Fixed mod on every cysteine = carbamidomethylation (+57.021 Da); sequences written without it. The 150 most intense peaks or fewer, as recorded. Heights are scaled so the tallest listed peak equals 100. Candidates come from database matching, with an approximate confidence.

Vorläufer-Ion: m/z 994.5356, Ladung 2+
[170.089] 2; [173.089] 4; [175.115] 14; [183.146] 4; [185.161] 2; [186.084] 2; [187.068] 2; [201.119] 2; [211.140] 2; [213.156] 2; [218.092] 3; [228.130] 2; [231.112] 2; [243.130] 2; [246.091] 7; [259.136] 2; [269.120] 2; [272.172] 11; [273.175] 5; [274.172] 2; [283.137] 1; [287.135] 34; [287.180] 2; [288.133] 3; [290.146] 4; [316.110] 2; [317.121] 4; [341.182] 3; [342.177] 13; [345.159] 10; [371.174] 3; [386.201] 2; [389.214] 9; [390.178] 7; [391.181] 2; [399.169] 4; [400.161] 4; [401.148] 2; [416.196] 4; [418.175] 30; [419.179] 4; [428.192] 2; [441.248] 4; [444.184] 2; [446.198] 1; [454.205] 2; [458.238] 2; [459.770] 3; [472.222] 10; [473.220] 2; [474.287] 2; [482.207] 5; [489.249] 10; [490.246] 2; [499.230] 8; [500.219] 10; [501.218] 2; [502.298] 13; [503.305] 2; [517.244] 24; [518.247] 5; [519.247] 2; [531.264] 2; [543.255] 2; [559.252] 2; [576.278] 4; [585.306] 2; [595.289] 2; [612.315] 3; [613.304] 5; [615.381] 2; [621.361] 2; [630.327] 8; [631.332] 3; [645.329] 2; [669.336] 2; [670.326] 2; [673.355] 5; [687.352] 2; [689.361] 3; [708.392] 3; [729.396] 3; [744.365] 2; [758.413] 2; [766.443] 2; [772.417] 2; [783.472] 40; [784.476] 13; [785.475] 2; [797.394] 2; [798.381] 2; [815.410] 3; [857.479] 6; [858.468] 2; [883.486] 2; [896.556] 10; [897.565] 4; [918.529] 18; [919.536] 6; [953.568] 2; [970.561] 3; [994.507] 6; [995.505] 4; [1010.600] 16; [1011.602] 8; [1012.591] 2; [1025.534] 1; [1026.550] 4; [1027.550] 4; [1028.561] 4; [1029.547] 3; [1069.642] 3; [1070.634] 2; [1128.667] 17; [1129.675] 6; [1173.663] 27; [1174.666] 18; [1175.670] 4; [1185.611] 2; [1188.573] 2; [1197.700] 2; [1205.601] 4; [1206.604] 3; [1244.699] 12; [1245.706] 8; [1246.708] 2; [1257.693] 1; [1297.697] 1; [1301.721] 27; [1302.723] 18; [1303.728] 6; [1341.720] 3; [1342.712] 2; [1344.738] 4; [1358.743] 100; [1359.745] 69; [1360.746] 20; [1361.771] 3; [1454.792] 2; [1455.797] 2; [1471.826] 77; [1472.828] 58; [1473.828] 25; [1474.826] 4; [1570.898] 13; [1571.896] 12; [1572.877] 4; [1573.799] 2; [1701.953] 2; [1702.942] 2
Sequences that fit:
1. TANMVIGGAYNLPAIIVDR [99%]
Mods: none
Formula: C88H146N24O26S
Monoisotopic mass: 1987.0561 Da
Backbone bonds with an ion: 14 of 18
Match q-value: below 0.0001
Precursor neutral mass: 1987.057 Da
Identified fragments: 246.09: internal-NM; 287.14: b3; 290.15: y2; 345.16: internal-NMV; 389.21: y3; 390.18: a4; 391.18: a4 iso1; 400.16: b4-H2O; 401.15: b4-NH3; 416.20: internal-ANMV; 418.18: b4; 419.18: b4 iso1; 489.25: a5; 499.23: b5-H2O; 500.22: b5-NH3; 501.22: b5-NH3 iso1; 502.30: y4; 503.31: y4 iso1; 517.24: b5; 518.25: b5 iso1; 519.25: b5 iso2; 612.32: b6-H2O; 613.30: b6-NH3; 615.38: y5; 630.33: b6; 631.33: b6 iso1; 669.34: b7-H2O; 670.33: b7-NH3; 687.35: b7; 744.37: b8; 766.44: y7-NH3; 783.47: y7; 784.48: y7 iso1; 785.48: y7 iso2; 797.39: b9-H2O; 798.38: b9-NH3; 815.41: b9; 896.56: y8; 897.57: y8 iso1; 1010.60: y9; 1011.60: y9 iso1; 1173.66: y10; 1174.67: y10 iso1; 1175.67: y10 iso2; 1188.57: b12-NH3; 1205.60: b12; 1206.60: b12 iso1; 1244.70: y11; 1245.71: y11 iso1; 1246.71: y11 iso2; 1301.72: y12; 1302.72: y12 iso1; 1303.73: y12 iso2; 1341.72: y13-NH3; 1342.71: y13-NH3 iso1; 1358.74: y13; 1359.75: y13 iso1; 1360.75: y13 iso2; 1454.79: y14-NH3; 1455.80: y14-NH3 iso1; 1471.83: y14; 1472.83: y14 iso1; 1473.83: y14 iso2; 1474.83: y14 iso3; 1570.90: y15; 1571.90: y15 iso1

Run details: Species: Aquifex aeolicus. Conditions of this sample: strain: VF5; material: cells; medium: SME mineral medium with thiosulfate under H2/CO2; time: late exponential phase; extract: total protein extract (5% SDS), S-Trap digestion. Protease: trypsin. Instrument: Q Exactive; fragmentation: HCD.